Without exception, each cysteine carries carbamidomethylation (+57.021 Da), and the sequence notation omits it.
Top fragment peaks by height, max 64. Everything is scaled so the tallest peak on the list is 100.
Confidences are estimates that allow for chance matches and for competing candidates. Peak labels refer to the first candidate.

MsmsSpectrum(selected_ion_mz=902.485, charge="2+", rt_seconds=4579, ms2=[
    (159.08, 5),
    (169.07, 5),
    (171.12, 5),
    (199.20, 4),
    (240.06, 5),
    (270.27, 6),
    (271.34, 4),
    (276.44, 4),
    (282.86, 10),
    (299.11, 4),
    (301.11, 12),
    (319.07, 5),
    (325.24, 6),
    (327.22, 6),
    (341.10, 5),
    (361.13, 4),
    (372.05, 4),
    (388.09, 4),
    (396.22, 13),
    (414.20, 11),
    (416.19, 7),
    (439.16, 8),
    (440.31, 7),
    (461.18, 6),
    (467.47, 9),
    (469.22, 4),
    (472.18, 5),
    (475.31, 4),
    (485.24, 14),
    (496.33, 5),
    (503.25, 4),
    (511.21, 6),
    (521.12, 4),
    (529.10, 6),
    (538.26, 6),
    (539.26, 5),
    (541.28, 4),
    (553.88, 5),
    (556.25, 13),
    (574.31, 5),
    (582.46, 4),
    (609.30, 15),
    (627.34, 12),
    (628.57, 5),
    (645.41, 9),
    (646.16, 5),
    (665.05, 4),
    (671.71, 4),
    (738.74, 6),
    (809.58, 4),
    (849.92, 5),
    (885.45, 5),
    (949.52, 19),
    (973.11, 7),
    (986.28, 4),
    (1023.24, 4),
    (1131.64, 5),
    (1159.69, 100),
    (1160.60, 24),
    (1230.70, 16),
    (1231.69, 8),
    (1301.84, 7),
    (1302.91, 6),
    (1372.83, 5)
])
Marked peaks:
1159.69	y11
1160.60	y11 isotope
949.52	y9
1230.70	y12
485.24	b6-H2O
556.25	b7-H2O
301.11	b4-H2O
627.34	b8-H2O
414.20	b5-H2O
645.41	b8
1231.69	y12 isotope
1301.84	y13
1302.91	y13 isotope
574.31	b7
319.07	b4
1372.83	y14
503.25	b6
Peptide: SSGSIAAAPLPSAFSIATR [fairly confident, 90%]
Modified residues: none
Chemical formula: C79H130N22O26
Calculated monoisotopic mass: 1802.9527 Da
Explained intensity: 51%
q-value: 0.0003
Source protein: DUF3108 domain-containing protein (Mchl_4859, B7KSF6)
Location: 91-109
Taxon: Methylorubrum extorquens
Precursor neutral mass: 1802.955 Da
Residues the ladder does not order: S1-S4, P9-L10, P11-R19

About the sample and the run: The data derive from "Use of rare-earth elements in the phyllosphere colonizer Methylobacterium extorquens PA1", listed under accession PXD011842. Species of origin: Methylorubrum extorquens PA1. Experimental condition: strain: PA1; material: bacterial cells. Proteins were proteolysed with trypsin. Precursors were fragmented using HCD; instrument: Orbitrap Fusion. Fragments were measured at unit resolution, so match them within 0.5 m/z.